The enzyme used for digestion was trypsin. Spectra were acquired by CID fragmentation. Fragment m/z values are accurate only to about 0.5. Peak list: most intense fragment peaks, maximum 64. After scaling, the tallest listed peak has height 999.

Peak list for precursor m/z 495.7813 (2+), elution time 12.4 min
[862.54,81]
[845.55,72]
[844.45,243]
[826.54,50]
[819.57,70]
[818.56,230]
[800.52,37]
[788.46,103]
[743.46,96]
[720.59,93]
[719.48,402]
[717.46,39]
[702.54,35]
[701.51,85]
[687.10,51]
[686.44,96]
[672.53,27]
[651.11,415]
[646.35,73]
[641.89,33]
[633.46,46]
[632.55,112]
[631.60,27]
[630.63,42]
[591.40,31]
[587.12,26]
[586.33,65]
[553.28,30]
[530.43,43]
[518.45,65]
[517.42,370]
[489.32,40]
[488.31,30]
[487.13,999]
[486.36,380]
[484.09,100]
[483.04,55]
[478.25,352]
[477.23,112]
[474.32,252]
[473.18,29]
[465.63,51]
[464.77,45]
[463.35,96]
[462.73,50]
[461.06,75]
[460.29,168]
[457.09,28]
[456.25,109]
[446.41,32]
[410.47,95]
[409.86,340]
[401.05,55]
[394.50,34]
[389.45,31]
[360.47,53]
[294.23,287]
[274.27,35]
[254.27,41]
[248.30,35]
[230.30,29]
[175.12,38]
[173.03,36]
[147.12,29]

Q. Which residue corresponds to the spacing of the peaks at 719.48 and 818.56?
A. Gap: 99.08 | Match: valine (V) | Residue mass: 99.07

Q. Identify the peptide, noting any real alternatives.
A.
1) ATVSDRLTK	0.99

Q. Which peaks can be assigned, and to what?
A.
147.12	y1
230.30	y2-H2O
248.30	y2
254.27	b3-H2O
409.86	y7 2+
456.25	b5-H2O
457.09	b5-H2O isotope
460.29	y8 2+
474.32	b5
487.13	precursor-H2O 2+
517.42	y4
518.45	y4 isotope
632.55	y5
633.46	y5 isotope
701.51	y6-H2O
719.48	y6
720.59	y6 isotope
743.46	b7
800.52	y7-H2O
818.56	y7
819.57	y7 isotope
826.54	b8-H2O
844.45	b8
845.55	b8 isotope

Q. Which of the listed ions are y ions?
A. y1, y2, y4, y5, y6, y7 and y8.

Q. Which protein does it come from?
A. Endoplasmin (CGI_10025730, K1QX26), residues 922 to 930; the same sequence is also encoded elsewhere (other genes: 2).